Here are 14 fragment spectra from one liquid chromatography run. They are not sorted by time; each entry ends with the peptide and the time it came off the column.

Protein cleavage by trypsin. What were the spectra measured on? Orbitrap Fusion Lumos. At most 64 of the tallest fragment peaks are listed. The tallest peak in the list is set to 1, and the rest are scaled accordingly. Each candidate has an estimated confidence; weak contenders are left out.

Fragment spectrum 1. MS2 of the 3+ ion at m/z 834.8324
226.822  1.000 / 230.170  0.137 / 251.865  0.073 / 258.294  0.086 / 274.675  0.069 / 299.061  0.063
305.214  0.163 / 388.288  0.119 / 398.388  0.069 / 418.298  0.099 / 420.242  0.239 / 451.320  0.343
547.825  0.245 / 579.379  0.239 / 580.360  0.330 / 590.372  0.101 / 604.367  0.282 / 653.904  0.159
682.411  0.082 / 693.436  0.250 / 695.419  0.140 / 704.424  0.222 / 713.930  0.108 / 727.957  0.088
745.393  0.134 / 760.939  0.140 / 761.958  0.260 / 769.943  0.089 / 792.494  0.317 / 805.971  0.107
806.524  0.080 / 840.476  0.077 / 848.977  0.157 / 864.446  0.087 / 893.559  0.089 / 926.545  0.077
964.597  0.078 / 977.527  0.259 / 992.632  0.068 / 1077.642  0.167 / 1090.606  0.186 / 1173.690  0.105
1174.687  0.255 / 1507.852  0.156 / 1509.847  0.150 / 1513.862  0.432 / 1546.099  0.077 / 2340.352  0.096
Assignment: [TMTpro]-DK[TMTpro]NQLVTMASIIEK[TMTpro] (confident)
Annotation:
| m/z | ion |
|---|---|
| 305.21 | whole tag |
| 420.24 | b1 |
| 451.32 | y1 |
| 547.83 | b4++ |
| 580.36 | y2 |
| 604.37 | b5++ |
| 653.90 | b6++ |
| 693.44 | y3 |
| 695.42 | b7-H2O++ |
| 704.42 | b7++ |
| 760.94 | b8-H2O++ |
| 769.94 | b8++ |
| 806.52 | y4 |
| 840.48 | b10-NH3++ |
| 848.98 | b10++ |
| 893.56 | y5 |
| 964.60 | y6 |
| 1077.64 | y7-H2O |
RT (min): 82.1

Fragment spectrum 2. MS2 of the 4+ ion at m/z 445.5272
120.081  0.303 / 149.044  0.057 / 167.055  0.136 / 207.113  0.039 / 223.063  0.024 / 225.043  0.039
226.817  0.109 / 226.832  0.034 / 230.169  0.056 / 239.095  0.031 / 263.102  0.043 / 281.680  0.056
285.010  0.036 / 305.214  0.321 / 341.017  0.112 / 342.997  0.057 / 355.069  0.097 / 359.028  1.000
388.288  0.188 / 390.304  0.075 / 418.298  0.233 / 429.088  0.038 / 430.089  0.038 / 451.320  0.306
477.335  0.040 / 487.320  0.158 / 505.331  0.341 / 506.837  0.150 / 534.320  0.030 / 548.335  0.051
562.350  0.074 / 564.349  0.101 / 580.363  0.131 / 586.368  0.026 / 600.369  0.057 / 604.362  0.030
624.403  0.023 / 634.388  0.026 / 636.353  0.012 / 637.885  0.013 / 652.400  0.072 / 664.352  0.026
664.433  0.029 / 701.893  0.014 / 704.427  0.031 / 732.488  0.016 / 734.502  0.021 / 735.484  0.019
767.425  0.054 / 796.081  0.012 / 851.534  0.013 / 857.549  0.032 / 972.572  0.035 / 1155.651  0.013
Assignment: [TMTpro]-LSFDK[TMTpro]EK[TMTpro] (confident)
Annotation:
| m/z | ion |
|---|---|
| 120.08 | imm F |
| 263.10 | int(FD) |
| 281.68 | y2-H2O++ |
| 305.21 | whole tag |
| 390.30 | a1 |
| 418.30 | b1 |
| 451.32 | y1 |
| 477.34 | a2 |
| 487.32 | b2-H2O |
| 505.33 | b2 |
| 506.84 | y3++ |
| 548.34 | int(DK[TMTpro]) |
| 562.35 | y2-H2O |
| 564.35 | y4++ |
| 580.36 | y2 |
| 600.37 | b5++ |
| 624.40 | a3 |
| 634.39 | b3-H2O |
| 637.89 | y5++ |
| 652.40 | b3 |
| 767.43 | b4 |
RT (min): 59.5

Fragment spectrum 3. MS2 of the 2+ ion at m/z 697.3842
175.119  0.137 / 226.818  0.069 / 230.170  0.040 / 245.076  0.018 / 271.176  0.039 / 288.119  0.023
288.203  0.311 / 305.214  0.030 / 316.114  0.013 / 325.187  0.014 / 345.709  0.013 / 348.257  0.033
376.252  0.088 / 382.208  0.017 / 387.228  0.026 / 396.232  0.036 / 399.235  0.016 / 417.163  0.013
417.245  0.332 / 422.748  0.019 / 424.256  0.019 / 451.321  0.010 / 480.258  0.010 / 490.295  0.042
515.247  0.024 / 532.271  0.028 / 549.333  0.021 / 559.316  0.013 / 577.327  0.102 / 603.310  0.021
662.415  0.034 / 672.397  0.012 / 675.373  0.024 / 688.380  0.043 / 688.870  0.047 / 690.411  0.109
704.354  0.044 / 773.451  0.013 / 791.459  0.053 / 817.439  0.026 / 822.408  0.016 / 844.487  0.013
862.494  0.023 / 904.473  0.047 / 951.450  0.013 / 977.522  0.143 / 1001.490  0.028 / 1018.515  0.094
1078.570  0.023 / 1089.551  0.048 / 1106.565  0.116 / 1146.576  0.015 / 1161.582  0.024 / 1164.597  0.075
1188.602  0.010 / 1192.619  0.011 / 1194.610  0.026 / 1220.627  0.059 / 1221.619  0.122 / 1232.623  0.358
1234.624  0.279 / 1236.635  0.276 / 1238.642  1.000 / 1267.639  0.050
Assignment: [TMTpro]-ANSITADEIR (confident)
Annotation:
| m/z | ion |
|---|---|
| 175.12 | y1 |
| 245.08 | int(DE) |
| 271.18 | y2-NH3 |
| 288.12 | int(TAD) |
| 288.20 | y2 |
| 305.21 | whole tag |
| 316.11 | int(ADE) |
| 348.26 | a1 |
| 376.25 | b1 |
| 399.24 | y3-H2O |
| 417.16 | int(TADE) |
| 417.25 | y3 |
| 490.30 | b2 |
| 515.25 | y4-NH3 |
| 532.27 | y4 |
| 549.33 | a3 |
| 559.32 | b3-H2O |
| 577.33 | b3 |
| 603.31 | y5 |
| 662.42 | a4 |
| 672.40 | b4-H2O |
| 688.38 | parent-H2O++ |
| 688.87 | parent-NH3++ |
| 690.41 | b4 |
| 704.35 | y6 |
| 773.45 | b5-H2O |
| 791.46 | b5 |
| 817.44 | y7 |
| 844.49 | b6-H2O |
| 862.49 | b6 |
| 904.47 | y8 |
| 977.52 | b7 |
| 1001.49 | y9-NH3 |
| 1018.52 | y9 |
| 1078.57 | a8 |
| 1106.57 | b8 |
RT (min): 47.6

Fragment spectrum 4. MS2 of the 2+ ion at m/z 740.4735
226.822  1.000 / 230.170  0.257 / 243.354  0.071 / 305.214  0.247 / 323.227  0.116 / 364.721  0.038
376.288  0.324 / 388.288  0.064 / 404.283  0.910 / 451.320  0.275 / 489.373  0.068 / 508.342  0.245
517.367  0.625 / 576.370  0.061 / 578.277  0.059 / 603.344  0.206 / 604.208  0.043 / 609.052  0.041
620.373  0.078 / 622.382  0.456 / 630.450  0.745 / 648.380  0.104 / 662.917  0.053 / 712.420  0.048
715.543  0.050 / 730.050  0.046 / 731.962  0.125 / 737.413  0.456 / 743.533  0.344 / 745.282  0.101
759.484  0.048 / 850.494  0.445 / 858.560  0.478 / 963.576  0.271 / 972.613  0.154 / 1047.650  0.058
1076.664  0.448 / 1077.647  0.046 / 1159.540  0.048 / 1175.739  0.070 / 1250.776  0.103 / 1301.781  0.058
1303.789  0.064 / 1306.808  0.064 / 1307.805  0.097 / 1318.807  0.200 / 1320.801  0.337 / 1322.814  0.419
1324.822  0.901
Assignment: [TMTpro]-VLLIDNGK[TMTpro] (confident)
Annotation:
| m/z | ion |
|---|---|
| 305.21 | whole tag |
| 376.29 | a1 |
| 404.28 | b1 |
| 451.32 | y1 |
| 489.37 | a2 |
| 508.34 | y2 |
| 517.37 | b2 |
| 622.38 | y3 |
| 630.45 | b3 |
| 715.54 | a4 |
| 731.96 | parent-NH3++ |
| 737.41 | y4 |
| 743.53 | b4 |
| 850.49 | y5 |
| 858.56 | b5 |
| 963.58 | y6 |
| 972.61 | b6 |
| 1076.66 | y7 |
RT (min): 71.5

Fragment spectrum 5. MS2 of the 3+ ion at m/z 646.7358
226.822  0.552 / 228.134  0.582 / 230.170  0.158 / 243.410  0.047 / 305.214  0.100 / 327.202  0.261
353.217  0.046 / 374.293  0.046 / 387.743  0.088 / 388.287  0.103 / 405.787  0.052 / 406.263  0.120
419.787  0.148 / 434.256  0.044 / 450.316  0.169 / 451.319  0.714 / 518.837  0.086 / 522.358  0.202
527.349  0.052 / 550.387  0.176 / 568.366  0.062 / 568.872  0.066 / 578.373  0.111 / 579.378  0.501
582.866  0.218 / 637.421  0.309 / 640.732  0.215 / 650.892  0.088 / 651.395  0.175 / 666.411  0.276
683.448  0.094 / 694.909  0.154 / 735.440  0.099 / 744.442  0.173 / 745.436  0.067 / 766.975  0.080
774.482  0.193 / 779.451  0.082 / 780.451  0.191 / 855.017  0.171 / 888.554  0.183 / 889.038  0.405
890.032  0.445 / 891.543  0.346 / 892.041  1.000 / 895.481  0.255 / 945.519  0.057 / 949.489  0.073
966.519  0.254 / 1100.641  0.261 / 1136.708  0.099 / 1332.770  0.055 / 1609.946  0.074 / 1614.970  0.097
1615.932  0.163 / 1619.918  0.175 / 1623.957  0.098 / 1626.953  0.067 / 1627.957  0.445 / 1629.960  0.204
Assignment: [TMTpro]-TK[TMTpro]PTQHSVK[TMTpro] (confident)
Annotation:
| m/z | ion |
|---|---|
| 305.21 | whole tag |
| 387.74 | y4++ |
| 406.26 | b1 |
| 419.79 | b2++ |
| 451.32 | y1 |
| 518.84 | b4++ |
| 550.39 | y2 |
| 582.87 | b5++ |
| 637.42 | y3 |
| 640.73 | parent-H2O+++ |
| 651.40 | b6++ |
| 694.91 | b7++ |
| 735.44 | b8-H2O++ |
| 744.44 | b8++ |
| 766.98 | y8++ |
| 774.48 | y4 |
| 1100.64 | y7 |
RT (min): 35.1

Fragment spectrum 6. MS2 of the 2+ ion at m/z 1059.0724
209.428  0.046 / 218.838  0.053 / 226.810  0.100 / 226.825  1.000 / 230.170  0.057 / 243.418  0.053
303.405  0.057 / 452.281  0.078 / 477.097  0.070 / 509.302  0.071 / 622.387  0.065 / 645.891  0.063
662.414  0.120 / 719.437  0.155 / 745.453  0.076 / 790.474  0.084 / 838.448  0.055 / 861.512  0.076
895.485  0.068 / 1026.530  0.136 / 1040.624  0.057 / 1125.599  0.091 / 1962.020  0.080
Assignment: [TMTpro]-FGISEGMVMAAGPGGK[TMTpro] (confident)
Annotation:
| m/z | ion |
|---|---|
| 452.28 | b1 |
| 509.30 | b2 |
| 622.39 | b3 |
| 662.41 | y4 |
| 719.44 | y5 |
| 790.47 | y6 |
| 861.51 | y7 |
| 895.49 | b6 |
| 1026.53 | b7 |
| 1125.60 | b8 |
RT (min): 79.1

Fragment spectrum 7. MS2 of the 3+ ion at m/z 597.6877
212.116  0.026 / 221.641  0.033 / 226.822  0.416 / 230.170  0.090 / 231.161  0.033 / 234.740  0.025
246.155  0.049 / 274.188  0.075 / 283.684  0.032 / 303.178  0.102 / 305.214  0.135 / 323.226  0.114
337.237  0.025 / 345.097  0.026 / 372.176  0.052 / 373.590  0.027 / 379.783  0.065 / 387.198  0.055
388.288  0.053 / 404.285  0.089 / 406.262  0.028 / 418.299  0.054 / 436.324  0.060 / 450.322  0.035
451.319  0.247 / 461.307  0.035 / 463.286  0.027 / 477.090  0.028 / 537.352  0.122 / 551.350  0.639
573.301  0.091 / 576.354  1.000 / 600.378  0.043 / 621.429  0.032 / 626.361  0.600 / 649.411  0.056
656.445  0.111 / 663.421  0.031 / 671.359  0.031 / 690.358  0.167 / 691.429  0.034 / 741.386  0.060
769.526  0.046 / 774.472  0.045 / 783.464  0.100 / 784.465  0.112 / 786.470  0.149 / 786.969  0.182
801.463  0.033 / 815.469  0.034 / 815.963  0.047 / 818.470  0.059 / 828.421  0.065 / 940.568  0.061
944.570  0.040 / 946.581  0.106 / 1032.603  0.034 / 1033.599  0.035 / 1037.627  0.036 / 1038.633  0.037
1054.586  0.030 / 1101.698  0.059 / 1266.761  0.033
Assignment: [TMTpro]-RLVLLSDPVTM[Oxidation]AR (probable)
Annotation:
| m/z | ion |
|---|---|
| 231.16 | b1++ |
| 246.16 | y2 |
| 305.21 | whole tag |
| 337.24 | b3++ |
| 450.32 | b5++ |
| 551.35 | b7++ |
| 576.35 | parent-CH4SO+++ |
| 626.36 | y6-CH4SO |
| 649.41 | b9++ |
| 656.45 | b3-NH3 |
| 690.36 | y6 |
| 691.43 | b10-NH3++ |
| 741.39 | y7-CH4SO |
| 769.53 | b4-NH3 |
| 828.42 | y8-CH4SO |
| 1054.59 | y10-CH4SO |
| 1101.70 | b7 |
RT (min): 67.2

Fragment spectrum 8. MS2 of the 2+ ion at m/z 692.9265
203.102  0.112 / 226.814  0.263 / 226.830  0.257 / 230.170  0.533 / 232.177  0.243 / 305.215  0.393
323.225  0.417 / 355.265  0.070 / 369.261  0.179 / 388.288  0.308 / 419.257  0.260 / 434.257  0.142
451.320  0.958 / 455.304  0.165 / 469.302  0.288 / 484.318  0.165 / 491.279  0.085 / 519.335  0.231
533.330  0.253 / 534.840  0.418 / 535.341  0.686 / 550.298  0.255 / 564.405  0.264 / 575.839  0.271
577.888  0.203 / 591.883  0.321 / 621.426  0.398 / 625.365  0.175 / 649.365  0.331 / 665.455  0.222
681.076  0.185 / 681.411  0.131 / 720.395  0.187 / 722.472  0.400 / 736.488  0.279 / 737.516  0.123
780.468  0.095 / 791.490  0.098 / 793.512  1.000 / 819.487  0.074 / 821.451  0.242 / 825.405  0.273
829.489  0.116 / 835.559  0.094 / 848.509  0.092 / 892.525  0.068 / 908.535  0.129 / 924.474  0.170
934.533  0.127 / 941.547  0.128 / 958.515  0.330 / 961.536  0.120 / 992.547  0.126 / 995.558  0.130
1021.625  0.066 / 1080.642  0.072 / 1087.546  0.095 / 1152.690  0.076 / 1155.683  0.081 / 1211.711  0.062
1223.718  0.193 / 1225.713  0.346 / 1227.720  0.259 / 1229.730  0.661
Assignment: [TMTpro]-NMVATLK[TMTpro] (confident)
Annotation:
| m/z | ion |
|---|---|
| 305.22 | whole tag |
| 419.26 | b1 |
| 451.32 | y1 |
| 550.30 | b2 |
| 564.41 | y2 |
| 649.37 | b3 |
| 665.46 | y3 |
| 736.49 | y4 |
| 821.45 | b5 |
| 835.56 | y5 |
| 934.53 | b6 |
RT (min): 61.7

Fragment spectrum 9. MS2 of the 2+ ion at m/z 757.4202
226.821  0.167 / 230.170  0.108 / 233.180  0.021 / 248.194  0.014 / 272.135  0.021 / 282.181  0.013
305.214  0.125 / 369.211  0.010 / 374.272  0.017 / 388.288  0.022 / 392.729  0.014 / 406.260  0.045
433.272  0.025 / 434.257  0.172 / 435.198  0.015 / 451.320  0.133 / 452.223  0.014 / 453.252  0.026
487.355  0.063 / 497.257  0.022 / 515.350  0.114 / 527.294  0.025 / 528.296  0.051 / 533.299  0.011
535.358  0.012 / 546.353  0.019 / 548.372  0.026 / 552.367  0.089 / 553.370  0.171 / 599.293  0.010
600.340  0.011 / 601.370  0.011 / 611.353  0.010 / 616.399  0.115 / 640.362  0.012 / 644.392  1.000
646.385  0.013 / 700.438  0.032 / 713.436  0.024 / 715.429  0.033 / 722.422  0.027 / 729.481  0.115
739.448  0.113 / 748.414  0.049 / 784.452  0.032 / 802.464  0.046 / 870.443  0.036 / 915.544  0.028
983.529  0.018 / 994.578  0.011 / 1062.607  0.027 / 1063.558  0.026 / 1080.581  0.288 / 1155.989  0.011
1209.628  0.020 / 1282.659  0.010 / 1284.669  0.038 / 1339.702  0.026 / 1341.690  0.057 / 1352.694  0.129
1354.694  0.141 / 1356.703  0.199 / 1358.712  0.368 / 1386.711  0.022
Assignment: [TMTpro]-EPLASLFYNR (confident)
Annotation:
| m/z | ion |
|---|---|
| 272.14 | y2-NH3 |
| 282.18 | int(PLA) |
| 305.21 | whole tag |
| 369.21 | int(PLAS) |
| 406.26 | a1 |
| 434.26 | b1 |
| 435.20 | y3-NH3 |
| 452.22 | y3 |
| 599.29 | y4 |
| 616.40 | a3 |
| 644.39 | b3 |
| 715.43 | b4 |
| 748.41 | parent-H2O++ |
| 784.45 | b5-H2O |
| 802.46 | b5 |
| 870.44 | y7 |
| 915.54 | b6 |
| 983.53 | y8 |
| 1062.61 | b7 |
| 1063.56 | y9-NH3 |
| 1080.58 | y9 |
RT (min): 82.5

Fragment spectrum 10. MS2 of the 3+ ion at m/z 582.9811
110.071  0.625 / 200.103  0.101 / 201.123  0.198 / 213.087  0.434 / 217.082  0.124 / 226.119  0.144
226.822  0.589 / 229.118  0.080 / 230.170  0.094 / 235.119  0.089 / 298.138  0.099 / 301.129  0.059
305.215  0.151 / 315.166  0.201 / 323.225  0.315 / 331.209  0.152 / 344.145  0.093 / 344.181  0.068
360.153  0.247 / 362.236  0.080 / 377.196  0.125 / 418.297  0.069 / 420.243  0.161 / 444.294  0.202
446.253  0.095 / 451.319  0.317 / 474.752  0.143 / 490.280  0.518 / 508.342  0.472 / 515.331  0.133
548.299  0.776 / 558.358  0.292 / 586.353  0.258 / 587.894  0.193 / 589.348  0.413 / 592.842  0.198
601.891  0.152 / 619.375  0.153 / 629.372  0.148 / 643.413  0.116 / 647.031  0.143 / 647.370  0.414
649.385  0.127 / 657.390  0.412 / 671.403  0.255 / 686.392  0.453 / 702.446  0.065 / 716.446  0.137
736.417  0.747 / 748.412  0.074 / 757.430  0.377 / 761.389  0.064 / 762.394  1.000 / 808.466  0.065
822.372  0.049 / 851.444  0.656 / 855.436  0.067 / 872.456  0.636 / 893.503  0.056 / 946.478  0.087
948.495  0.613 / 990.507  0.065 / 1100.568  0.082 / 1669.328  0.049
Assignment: [TMTpro]-DAGVDIDAGNALVGR (confident)
Annotation:
| m/z | ion |
|---|---|
| 305.22 | whole tag |
| 331.21 | y3 |
| 344.15 | int(DID) |
| 420.24 | b1 |
| 444.29 | y4 |
| 515.33 | y5 |
| 548.30 | b3 |
| 619.38 | a4 |
| 629.37 | y6 |
| 647.37 | b4 |
| 686.39 | y7 |
| 757.43 | y8 |
| 762.39 | b5 |
| 855.44 | y9-NH3 |
| 872.46 | y9 |
| 990.51 | b7 |
| 1100.57 | y11 |
RT (min): 62.0

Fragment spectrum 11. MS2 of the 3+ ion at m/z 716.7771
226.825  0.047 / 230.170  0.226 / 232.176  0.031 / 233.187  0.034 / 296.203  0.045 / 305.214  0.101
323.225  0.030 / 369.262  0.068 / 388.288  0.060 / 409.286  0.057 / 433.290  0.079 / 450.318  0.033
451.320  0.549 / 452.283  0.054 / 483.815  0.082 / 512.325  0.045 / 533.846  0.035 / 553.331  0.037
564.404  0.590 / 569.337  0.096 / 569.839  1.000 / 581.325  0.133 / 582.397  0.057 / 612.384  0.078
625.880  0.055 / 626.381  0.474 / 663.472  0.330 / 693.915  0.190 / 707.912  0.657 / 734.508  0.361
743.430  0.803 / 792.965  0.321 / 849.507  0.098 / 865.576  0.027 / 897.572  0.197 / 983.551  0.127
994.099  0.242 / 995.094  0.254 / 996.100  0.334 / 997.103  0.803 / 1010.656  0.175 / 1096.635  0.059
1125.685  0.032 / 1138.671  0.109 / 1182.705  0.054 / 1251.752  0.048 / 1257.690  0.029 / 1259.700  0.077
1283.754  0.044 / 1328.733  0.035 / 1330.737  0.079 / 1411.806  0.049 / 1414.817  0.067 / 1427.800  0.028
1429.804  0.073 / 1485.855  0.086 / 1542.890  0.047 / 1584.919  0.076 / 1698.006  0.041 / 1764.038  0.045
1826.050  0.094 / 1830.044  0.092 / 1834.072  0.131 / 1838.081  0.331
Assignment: [TMTpro]-K[TMTpro]QTGDLYAVLK[TMTpro] (confident)
Annotation:
| m/z | ion |
|---|---|
| 305.21 | whole tag |
| 369.26 | b1++ |
| 433.29 | b2++ |
| 451.32 | y1 |
| 483.82 | b3++ |
| 512.33 | b4++ |
| 564.40 | y2 |
| 569.84 | b5++ |
| 626.38 | b6++ |
| 663.47 | y3 |
| 707.91 | b7++ |
| 734.51 | y4 |
| 743.43 | b8++ |
| 792.97 | b9++ |
| 849.51 | b10++ |
| 865.58 | b2 |
| 897.57 | y5 |
| 1010.66 | y6 |
| 1125.69 | y7 |
| 1138.67 | b5 |
| 1182.71 | y8 |
| 1251.75 | b6 |
| 1283.75 | y9 |
| 1411.81 | y10 |
| 1414.82 | b7 |
| 1485.86 | b8 |
| 1584.92 | b9 |
| 1698.01 | b10 |
RT (min): 69.4

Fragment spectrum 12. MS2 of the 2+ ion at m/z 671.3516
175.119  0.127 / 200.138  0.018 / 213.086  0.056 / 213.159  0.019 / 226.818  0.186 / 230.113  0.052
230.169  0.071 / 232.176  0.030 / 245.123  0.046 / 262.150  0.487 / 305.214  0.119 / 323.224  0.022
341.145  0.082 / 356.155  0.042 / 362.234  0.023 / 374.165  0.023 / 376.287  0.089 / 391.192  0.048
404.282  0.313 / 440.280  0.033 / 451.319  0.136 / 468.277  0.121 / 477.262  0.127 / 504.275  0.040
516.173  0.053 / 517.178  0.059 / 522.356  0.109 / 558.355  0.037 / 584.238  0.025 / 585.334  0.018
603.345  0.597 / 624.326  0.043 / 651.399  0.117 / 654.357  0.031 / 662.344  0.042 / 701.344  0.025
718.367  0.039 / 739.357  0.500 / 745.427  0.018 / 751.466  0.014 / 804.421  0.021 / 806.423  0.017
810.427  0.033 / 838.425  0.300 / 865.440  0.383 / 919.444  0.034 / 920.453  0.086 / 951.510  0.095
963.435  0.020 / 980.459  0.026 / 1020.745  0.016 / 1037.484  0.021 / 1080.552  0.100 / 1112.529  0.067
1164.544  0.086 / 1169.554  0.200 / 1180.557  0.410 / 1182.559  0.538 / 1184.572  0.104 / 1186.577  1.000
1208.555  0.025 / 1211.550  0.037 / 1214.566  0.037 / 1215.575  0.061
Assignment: [TMTpro]-GDFDVIESR (confident)
Annotation:
| m/z | ion |
|---|---|
| 175.12 | y1 |
| 213.16 | int(VI) |
| 245.12 | y2-NH3 |
| 262.15 | y2 |
| 305.21 | whole tag |
| 362.23 | b1 |
| 374.17 | y3-NH3 |
| 391.19 | y3 |
| 477.26 | b2 |
| 504.28 | y4 |
| 585.33 | y5-H2O |
| 603.35 | y5 |
| 624.33 | b3 |
| 662.34 | parent-H2O++ |
| 701.34 | y6-NH3 |
| 718.37 | y6 |
| 739.36 | b4 |
| 810.43 | a5 |
| 838.43 | b5 |
| 865.44 | y7 |
| 951.51 | b6 |
| 963.44 | y8-NH3 |
| 980.46 | y8 |
| 1080.55 | b7 |
RT (min): 58.3

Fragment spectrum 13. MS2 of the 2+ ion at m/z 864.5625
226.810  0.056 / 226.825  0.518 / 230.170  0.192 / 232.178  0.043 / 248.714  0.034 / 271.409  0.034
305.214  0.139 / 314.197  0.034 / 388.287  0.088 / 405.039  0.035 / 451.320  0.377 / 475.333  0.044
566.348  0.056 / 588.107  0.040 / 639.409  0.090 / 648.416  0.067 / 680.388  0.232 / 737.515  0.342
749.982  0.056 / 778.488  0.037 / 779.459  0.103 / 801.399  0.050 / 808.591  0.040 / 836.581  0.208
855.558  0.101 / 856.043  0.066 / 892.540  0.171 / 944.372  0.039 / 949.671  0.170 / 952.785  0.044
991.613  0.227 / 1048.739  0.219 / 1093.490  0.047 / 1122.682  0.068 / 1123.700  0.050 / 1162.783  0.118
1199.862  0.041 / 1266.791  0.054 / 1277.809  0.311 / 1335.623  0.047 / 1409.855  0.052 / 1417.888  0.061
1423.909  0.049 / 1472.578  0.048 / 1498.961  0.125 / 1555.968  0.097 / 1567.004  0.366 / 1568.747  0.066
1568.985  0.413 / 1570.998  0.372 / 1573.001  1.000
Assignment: [TMTpro]-K[TMTpro]VLVNDK[TMTpro] (confident)
Annotation:
| m/z | ion |
|---|---|
| 305.21 | whole tag |
| 451.32 | y1 |
| 566.35 | y2 |
| 639.41 | b6++ |
| 680.39 | y3 |
| 737.52 | b1 |
| 779.46 | y4 |
| 808.59 | a2 |
| 836.58 | b2 |
| 855.56 | parent-H2O++ |
| 856.04 | parent-NH3++ |
| 892.54 | y5 |
| 949.67 | b3 |
| 991.61 | y6 |
| 1048.74 | b4 |
| 1162.78 | b5 |
| 1277.81 | b6 |
RT (min): 51.3

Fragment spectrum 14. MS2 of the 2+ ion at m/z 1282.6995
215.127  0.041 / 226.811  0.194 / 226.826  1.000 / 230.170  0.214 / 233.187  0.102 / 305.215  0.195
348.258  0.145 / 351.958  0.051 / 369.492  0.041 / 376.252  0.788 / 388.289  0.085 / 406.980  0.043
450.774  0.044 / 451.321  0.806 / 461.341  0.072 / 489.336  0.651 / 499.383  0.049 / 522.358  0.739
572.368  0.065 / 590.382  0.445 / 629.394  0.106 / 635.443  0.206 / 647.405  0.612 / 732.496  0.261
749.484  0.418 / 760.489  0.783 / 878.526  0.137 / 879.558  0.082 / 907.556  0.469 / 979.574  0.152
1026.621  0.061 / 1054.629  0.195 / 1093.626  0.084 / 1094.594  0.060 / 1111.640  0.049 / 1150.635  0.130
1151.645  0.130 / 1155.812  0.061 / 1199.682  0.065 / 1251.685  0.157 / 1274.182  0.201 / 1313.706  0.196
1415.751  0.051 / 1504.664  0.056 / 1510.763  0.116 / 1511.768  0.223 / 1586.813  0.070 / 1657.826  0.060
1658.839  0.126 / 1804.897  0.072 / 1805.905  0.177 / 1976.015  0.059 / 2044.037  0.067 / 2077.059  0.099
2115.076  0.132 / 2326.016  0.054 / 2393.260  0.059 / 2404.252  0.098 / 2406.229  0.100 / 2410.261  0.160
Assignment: [TMTpro]-AITGIFFGSDTGNTENIAK[TMTpro] (confident)
Annotation:
| m/z | ion |
|---|---|
| 305.22 | whole tag |
| 348.26 | a1 |
| 376.25 | b1 |
| 451.32 | y1 |
| 461.34 | a2 |
| 489.34 | b2 |
| 522.36 | y2 |
| 572.37 | b3-H2O |
| 590.38 | b3 |
| 629.39 | b4-H2O |
| 635.44 | y3 |
| 647.41 | b4 |
| 732.50 | a5 |
| 749.48 | y4 |
| 760.49 | b5 |
| 878.53 | y5 |
| 879.56 | a6 |
| 907.56 | b6 |
| 979.57 | y6 |
| 1054.63 | b7 |
| 1093.63 | y7 |
| 1111.64 | b8 |
| 1150.64 | y8 |
| 1151.65 | y8 13C |
| 1251.69 | y9 |
| 1274.18 | parent-NH3++ |
| 1313.71 | b10 |
| 1510.76 | y12 |
| 1657.83 | y13 |
| 1804.90 | y14 |
RT (min): 85.0